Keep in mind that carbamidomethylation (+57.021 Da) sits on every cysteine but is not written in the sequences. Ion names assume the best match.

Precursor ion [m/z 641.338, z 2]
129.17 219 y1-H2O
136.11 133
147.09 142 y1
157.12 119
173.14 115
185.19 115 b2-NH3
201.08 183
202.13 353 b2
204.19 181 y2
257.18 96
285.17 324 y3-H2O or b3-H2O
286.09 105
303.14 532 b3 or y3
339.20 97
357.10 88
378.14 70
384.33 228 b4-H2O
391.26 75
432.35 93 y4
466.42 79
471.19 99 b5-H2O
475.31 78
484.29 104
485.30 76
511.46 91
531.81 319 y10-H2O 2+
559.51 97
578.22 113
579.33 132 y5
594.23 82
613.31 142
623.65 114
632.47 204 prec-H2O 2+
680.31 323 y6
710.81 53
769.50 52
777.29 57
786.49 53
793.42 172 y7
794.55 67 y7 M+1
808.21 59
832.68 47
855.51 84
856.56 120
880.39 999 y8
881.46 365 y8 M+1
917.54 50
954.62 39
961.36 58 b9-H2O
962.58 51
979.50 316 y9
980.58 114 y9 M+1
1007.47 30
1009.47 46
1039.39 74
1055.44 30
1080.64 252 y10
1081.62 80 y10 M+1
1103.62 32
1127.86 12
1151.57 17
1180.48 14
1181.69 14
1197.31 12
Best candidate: SNTVSITFEVGK (prob. 99%)
Modified residues: none
Calculated monoisotopic mass: 1280.6612 Da
Intensity explained: 65%
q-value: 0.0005
From protein: Uncharacterized protein LOC100101650 precursor (a2m3b, F1QIP9)
Position in protein: 354-365
Protein's organism: Danio rerio
Order taken from the database: S1-N2, E9-V10

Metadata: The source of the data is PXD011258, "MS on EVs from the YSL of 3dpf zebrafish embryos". The sample originates from Danio rerio. Recorded for this sample: material: extracellular vesicles. The proteins underwent trypsin digestion. The instrument was LTQ Orbitrap, and the fragmentation method was HCD. The fragment scans are low resolution (about ±0.5 m/z).